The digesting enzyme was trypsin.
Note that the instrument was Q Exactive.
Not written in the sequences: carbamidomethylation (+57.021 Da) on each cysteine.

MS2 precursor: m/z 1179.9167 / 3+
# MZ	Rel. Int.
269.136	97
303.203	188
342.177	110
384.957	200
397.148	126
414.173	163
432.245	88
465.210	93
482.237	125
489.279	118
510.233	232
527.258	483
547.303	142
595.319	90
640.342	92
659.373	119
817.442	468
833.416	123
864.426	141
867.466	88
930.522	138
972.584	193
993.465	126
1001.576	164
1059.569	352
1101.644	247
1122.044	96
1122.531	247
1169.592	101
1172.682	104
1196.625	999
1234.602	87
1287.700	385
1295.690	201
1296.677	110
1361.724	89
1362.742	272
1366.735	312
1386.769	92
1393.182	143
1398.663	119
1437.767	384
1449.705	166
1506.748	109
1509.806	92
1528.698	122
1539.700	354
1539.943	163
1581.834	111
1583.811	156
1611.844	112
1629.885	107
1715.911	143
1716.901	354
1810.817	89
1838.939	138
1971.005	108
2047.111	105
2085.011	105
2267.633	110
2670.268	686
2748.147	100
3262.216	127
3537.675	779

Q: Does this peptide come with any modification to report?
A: Yes. What should be reported: deamidation on Q25.

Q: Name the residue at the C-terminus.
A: Lysine, K.

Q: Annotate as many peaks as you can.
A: 1196.625: y11 | 527.258: b5 | 817.442: y8 | 1437.767: y14 | 1059.569: y10 | 1366.735: y13 | 510.233: b5-NH3 | 1295.690: y12 | 303.203: y3 | 1449.705: y28++ | 414.173: b4 | 930.522: y9 | 397.148: b4-NH3 | 659.373: y6 | 342.177: int(NNL) | 1971.005: y19 | 2085.011: y20 | 1169.592: y23-H2O++ | 1122.044: y22++ | 640.342: b6 | 432.245: y4 | 867.466: b8 | 1234.602: y24-NH3++

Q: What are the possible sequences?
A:
  NANNLLNLGEELASNMTETAAAVHQ[+0.9840]ISANIEGVK (prob. 0.99)